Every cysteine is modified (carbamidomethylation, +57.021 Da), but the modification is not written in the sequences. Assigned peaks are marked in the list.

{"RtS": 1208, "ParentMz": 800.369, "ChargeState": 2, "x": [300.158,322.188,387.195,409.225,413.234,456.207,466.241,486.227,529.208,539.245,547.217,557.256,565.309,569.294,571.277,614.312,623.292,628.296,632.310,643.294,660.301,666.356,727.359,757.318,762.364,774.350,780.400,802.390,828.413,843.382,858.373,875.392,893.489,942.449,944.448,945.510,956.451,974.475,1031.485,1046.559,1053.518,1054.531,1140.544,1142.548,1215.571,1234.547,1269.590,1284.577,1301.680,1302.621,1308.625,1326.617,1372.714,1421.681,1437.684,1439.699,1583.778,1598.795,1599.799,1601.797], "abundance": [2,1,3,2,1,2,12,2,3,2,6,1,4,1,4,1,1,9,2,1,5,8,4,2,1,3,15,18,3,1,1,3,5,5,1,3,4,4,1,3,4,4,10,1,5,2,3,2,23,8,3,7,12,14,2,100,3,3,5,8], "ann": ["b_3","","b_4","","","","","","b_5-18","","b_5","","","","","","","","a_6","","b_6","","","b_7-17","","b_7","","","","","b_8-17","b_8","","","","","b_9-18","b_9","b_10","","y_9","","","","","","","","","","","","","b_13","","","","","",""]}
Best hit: LGESCINTVGSFRC
Certainty: 0.90
Other candidates: -
Elemental formula: C65H106N20O23S2 | Explained intensity: 15% | Bonds covered: 9 of 13 | Species: Homo sapiens | Cleavage: one end was not made by the enzyme | Residues whose order the peaks leave open: L1-E3, S11-R13

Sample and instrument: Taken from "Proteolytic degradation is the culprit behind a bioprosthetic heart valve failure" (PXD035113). Material from Homo sapiens was analysed. Protein digestion was performed with trypsin. Analysis was carried out on maXis.